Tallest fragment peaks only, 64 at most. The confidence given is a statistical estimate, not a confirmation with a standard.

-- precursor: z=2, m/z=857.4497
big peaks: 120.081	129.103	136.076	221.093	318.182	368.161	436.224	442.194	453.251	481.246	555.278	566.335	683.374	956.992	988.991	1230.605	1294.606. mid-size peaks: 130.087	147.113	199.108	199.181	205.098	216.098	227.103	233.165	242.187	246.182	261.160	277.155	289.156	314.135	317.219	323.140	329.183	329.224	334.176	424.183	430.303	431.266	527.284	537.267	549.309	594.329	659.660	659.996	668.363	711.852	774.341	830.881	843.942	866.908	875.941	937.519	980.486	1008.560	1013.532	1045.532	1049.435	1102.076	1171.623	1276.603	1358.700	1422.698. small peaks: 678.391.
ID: GSLADVYAALQQNVHK
Confidence: good
Formula: C75H120N22O24
Calculated mass: 1712.8846 Da
Matched intensity: 8%
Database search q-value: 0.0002
Protein's organism: Danio rerio
Neutral mass: 1712.885 Da
Order not shown by the fragments: G1-A4, D5-V6, A9-H15
Interpreted peaks: 136.076 Y immonium, 129.103 y1-18, 1171.623 y10, 147.113 y1, 937.519 y8, 1008.560 y9, 329.183 b4, 130.087 y1-17
Likely also present: YGFLLPESQIKPTC(+57.02)EETM(+15.99)LAVK, charge 3, m/z 857.44; its peaks: 221.093 b2, 246.182 y2, 317.219 y3, 368.161 b3, 430.303 y4, 481.246 b4, 594.329 b5, 1294.606 y11, 1422.698 y12

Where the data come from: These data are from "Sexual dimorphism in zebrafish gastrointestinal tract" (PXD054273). Organism of origin: Danio rerio. Cleaved with trypsin. Recorded with HCD fragmentation (instrument: Q Exactive HF).